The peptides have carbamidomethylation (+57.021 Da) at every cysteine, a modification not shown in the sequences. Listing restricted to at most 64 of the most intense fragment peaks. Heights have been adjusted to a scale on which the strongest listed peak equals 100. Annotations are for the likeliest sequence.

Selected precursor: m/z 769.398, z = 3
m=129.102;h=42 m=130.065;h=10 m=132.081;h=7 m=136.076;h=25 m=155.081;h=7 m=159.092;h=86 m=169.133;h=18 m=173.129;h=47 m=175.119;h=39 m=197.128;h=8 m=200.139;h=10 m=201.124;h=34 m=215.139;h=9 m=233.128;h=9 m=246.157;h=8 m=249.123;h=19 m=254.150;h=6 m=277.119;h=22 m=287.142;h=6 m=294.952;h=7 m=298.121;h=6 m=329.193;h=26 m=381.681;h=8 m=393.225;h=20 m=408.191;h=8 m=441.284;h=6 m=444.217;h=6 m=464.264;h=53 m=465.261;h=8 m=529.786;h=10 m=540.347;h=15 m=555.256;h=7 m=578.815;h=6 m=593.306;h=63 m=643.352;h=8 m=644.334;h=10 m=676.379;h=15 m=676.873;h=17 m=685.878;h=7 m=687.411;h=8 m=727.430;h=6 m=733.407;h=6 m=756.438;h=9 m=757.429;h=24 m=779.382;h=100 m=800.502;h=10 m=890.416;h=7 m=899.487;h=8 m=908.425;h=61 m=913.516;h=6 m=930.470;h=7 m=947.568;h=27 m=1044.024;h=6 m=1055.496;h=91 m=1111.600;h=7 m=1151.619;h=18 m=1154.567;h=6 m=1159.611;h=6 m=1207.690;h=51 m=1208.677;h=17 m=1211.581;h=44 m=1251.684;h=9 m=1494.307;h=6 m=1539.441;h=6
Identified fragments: y1 +R (175.119) | y2 +A (246.157) | y3 +F (393.225) | y4 +A (464.264) | y5 +E (593.306) | y6 +W (779.382) | y7 +E (908.425) | y8 +F (1055.496) | y9 +V (1154.567) | y10 +G (1211.581) | b2 +AK (200.139) | b4 +QI (441.284) | b5 +V (540.347) | b11 (1151.619) | y6-17^2 (381.681) | y7-18 (890.416) | int GP (155.081) | int PV-28 (169.133) | int PV (197.128) | int FE-28 (249.123) | int GPV (254.150) | int FE (277.119) | imm. W (159.092)
First choice: AKQIVWN[Deamidated]GPVGVFEWEAFAR isolated at M+1 [0.90]
Modifications: deamidation on N7; Calculated monoisotopic mass: 2304.1691 Da; Explained intensity: 57%; Bond coverage: 13 of 19; Protein: Phosphoglycerate kinase 1 (PGK1, P00558); Position in protein: 331-350; Neutral mass: 2305.172 Da (M+1 peak); Residues whose order the peaks leave open: A1-K2, Q3-I4, W6-V10

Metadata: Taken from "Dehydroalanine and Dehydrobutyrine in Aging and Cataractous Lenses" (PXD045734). The sample comes from Homo sapiens. Recorded for this sample: material: lens fiber cells; extract: urea-insoluble fraction; lens region: outer nucleus. Protein cleavage by trypsin. These are HCD spectra acquired on Q Exactive.